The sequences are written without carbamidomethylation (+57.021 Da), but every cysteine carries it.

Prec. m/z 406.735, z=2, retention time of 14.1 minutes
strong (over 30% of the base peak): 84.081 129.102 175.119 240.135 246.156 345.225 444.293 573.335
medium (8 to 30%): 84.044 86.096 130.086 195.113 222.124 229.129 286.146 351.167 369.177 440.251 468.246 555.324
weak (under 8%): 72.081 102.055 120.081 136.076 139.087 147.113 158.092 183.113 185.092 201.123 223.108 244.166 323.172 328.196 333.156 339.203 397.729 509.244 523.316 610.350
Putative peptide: (-17.03)-QKEVVAR
Reliability: 0.99
Modified residues: cyclisation to pyroglutamate on the N-terminus
Elemental formula: C35H61N11O11
Explained intensity: 71%
Cleavages seen: 5 of 6
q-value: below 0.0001
Protein match: Uncharacterized protein (KIW84_064018, A0A9D5AAH8)
Protein's organism: Pisum sativum
Precursor neutral mass: 811.455 Da
Residues whose order the peaks leave open: Q1-K2
Identified fragments:
| m/z | ion |
|---|---|
| 72.081 | V immonium |
| 84.044 | a_1 |
| 84.081 | K-NH3 immonium |
| 102.055 | E immonium |
| 158.092 | y_1-NH3 |
| 175.119 | y_1 |
| 222.124 | b_2-H2O |
| 223.108 | b_2-NH3 |
| 229.129 | y_2-NH3 |
| 240.135 | b_2 |
| 246.156 | y_2 |
| 328.196 | y_3-NH3 |
| 345.225 | y_3 |
| 351.167 | b_3-H2O |
| 369.177 | b_3 |
| 397.729 | precursor-H2O^2 |
| 440.251 | a_4 |
| 444.293 | y_4 |
| 468.246 | b_4 |
| 555.324 | y_5-H2O |
| 573.335 | y_5 |

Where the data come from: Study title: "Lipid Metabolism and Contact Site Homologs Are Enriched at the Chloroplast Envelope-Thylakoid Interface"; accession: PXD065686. The sample analysed here came from Lathyrus oleraceus. Conditions of this sample: material: chloroplast membrane fraction; extract: sucrose gradient membrane fraction, in-gel tryptic digest. Digestion was done with trypsin. Data were collected on Orbitrap Eclipse.